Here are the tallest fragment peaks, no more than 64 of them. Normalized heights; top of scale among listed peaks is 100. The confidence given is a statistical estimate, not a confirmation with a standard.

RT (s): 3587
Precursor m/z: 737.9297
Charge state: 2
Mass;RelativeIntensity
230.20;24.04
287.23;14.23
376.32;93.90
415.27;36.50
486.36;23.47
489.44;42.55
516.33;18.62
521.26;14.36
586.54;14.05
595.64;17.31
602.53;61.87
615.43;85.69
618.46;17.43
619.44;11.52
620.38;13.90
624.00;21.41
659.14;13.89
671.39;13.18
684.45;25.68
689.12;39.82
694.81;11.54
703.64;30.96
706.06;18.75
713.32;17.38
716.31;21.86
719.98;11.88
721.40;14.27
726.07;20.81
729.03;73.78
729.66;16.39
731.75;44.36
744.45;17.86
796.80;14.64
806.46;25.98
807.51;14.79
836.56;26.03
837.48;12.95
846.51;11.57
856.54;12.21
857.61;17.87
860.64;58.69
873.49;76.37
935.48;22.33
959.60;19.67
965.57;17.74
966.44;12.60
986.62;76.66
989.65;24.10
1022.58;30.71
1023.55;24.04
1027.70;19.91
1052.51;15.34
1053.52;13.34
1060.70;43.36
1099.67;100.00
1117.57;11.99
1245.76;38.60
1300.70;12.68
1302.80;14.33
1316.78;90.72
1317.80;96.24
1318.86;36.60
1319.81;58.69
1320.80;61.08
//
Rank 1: (+229.16)-GQAEEELIK(+229.16)
P(correct): 99%
Formula: C59[13C]8H113N13[15N]2O21
Monoisotopic mass: 1473.8445 Da
Precursor error: +0.3 ppm
Intensity explained: 44%
Bond coverage: 8 of 8
Protein match: Leucine-rich repeat-containing protein 45 (LRRC45, Q96CN5)
Organism: Homo sapiens
Neutral mass: 1473.845 Da
Fragment matches:
* 376.32 = y1
* 489.44 = y2
* 602.53 = y3
* 731.75 = y4
* 860.64 = y5
* 989.65 = y6
* 1060.70 = y7
* 287.23 = b1
* 415.27 = b2
* 486.36 = b3
* 615.43 = b4
* 744.45 = b5
* 873.49 = b6
* 986.62 = b7
* 1099.67 = b8
* 856.54 = b6-NH3
* 729.03 = prec-H2O^2+

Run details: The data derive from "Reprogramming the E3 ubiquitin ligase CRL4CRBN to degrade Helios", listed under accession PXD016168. The biological source of the sample is Homo sapiens. Recorded for this sample: run type: fraction series; strain: Jurkat; material: cells; health: T-cell acute lymphoblastic leukemia cell line; time: 4 hours; tmt channels: vehicle (DMSO) x3, ALV1 1 µM, ALV2 1 µM; fraction: 16. Proteolytic enzyme: trypsin. For these measurements the instrument was Orbitrap Fusion Lumos and fragmentation was done by CID. Low-resolution MS/MS; allow 0.5 m/z on fragment masses.